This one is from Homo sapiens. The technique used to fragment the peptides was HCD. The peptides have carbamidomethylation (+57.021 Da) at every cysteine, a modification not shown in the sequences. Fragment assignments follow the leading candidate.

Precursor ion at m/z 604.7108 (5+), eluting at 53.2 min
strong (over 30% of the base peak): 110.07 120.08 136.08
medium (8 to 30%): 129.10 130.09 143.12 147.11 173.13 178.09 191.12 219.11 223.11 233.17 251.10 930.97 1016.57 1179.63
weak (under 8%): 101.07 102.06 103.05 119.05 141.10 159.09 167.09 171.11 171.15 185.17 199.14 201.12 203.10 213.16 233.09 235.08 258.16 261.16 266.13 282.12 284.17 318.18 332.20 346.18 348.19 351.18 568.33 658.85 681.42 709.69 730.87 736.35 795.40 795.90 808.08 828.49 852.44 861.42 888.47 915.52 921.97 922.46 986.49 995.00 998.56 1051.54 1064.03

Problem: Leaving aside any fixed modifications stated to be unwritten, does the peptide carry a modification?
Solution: Nope.

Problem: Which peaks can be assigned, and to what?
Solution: 101.07: immonium Q, 102.06: immonium E, 110.07: immonium H, 120.08: immonium F, 129.10: y1-H2O+, 130.09: y1-NH3+, 136.08: immonium Y, 143.12: internal-AV-CO, 147.11: y1+, 171.11: internal-AV, 171.15: internal-VV-CO, 173.13: internal-SL-CO, 191.12: internal-FA-CO, 199.14: internal-VV, 201.12: internal-SL, 219.11: internal-FA, 223.11: a2+, 233.09: b2-H2O+, 233.17: internal-LF-CO, 251.10: b2+, 261.16: internal-LF, 266.13: internal-HQ, 282.12: internal-SGH, 284.17: y2+, 318.18: internal-FAV, 332.20: internal-LFA, 346.18: b3-H2O+, 348.19: internal-SLF, 351.18: internal-VNH, 568.33: y4+, 658.85: y10++, 681.42: y5+, 730.87: y12++, 795.40: y13++, 795.90: y13++ isotope, 828.49: y6+, 915.52: y7+, 921.97: y16-H2O++, 922.46: y16-NH3++, 930.97: y16++, 986.49: y17-NH3++, 995.00: y17++, 998.56: y8-H2O+, 1016.57: y8+, 1179.63: y9+

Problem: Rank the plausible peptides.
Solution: YSLFAVVNHQGTLESGHYTSFIRQHK
Conf.: high